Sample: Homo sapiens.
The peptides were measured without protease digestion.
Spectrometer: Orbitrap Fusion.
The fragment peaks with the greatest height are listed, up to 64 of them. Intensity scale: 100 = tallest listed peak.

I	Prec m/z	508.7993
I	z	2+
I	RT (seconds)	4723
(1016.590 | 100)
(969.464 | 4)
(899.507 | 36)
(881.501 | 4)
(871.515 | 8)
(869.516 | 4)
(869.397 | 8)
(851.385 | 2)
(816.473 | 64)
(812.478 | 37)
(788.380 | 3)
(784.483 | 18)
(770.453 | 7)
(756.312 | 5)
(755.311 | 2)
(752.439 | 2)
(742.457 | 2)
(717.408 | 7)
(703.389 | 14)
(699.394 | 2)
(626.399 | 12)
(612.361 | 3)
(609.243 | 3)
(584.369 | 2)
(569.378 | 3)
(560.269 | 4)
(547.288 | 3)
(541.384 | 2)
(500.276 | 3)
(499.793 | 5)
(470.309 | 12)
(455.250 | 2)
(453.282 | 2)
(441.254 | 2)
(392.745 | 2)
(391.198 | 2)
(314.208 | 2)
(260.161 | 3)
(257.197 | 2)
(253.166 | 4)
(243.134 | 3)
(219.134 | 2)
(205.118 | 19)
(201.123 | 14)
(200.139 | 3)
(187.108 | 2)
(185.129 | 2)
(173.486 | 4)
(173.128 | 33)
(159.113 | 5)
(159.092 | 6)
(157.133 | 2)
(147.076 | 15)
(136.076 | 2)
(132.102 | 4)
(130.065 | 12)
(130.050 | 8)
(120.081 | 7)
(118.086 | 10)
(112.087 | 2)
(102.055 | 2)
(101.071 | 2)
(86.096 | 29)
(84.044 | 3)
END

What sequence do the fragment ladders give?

The uncharged mass of the precursor at m/z 508.7993 (2+) is 1015.584 Da.

y ladder, read from the C-terminal end, beginning with water plus a proton (19.018):
y1 118.086: +99.068 = V
y2 205.118: +87.032 = S
y3 391.198: +186.080 = W
y? 547.288: +156.090 = a gap that fits R, or G + V (order open)
y? 703.389: +156.101 = R
y? 816.473: +113.084 = L/I
Spacing between the final y ion and MH+: 200.12 = a gap that fits L/I + S, or T + V (order open)

b series, N-terminal residue first, counted from a proton (1.007):
b2 201.123: +200.116 = a gap that fits L/I + S, or T + V (order open)
b3 314.208: +113.085 = L/I
b4 470.309: +156.101 = R
b5 569.378: +99.069 = V
b6 626.399: +57.021 = G
b7 812.478: +186.079 = W
b8 899.507: +87.029 = S
Remaining mass between the last b ion and MH+ - H2O: 99.07 = V

These singly charged ions give only part of the sequence: [200.116]LRVGWSV. Read L as L or I.

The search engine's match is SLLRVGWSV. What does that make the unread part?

Gap 200.116 -> SL (200.116)
Total: 1015.581 Da calculated, 1015.584 Da from the precursor.

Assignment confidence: near certain, 99%
Peak annotations: {"immonium L/I": 86.096, "immonium R-NH3": 112.087, "y1": 118.086, "immonium W": 159.092, "a2": 173.128, "y2-H2O": 187.108, "b2": 201.123, "y2": 205.118, "b3": 314.208, "y3": 391.198, "b8-H2O++": 441.254, "b4-NH3": 453.282, "b4": 470.309, "precursor-H2O++": 499.793, "a5": 541.384, "y5": 547.288, "b5": 569.378, "b6": 626.399, "y6": 703.389, "a7": 784.483, "b7": 812.478, "y7": 816.473, "a8": 871.515, "b8-H2O": 881.501, "b8": 899.507, "precursor": 1016.590}